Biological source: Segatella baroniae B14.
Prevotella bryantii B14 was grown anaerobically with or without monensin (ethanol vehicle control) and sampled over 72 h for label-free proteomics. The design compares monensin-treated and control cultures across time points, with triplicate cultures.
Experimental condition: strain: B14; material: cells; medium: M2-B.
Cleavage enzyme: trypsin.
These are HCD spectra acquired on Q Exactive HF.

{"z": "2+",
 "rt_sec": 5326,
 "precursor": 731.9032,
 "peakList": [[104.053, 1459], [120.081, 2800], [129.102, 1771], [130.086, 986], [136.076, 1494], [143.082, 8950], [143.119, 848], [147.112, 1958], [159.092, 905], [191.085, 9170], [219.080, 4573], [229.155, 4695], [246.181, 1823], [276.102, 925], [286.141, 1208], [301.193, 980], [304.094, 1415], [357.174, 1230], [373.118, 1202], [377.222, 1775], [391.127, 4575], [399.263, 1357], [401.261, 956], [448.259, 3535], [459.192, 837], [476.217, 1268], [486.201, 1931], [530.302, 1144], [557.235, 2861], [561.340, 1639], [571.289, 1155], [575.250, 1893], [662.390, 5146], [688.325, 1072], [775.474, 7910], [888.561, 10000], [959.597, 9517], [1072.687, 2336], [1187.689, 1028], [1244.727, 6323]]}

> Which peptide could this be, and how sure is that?
- SMGDLAILTLAMVK (prob. 99%)

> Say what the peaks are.
147.112 y1+
246.181 y2+
377.222 y3+
448.259 y4+
561.340 y5+
662.390 y6+
775.474 y7+
888.561 y8+
959.597 y9+
1072.687 y10+
1244.727 y12+
219.080 b2+
276.102 b3+
391.127 b4+
575.250 b6+
129.102 y1-H2O+
130.086 y1-NH3+
229.155 y2-NH3+
373.118 b4-H2O+
486.201 b5-H2O+
557.235 b6-H2O+
191.085 a2+
286.141 internal-GDL
304.094 internal-MGD
357.174 internal-GDLA
399.263 internal-AILT
104.053 immonium M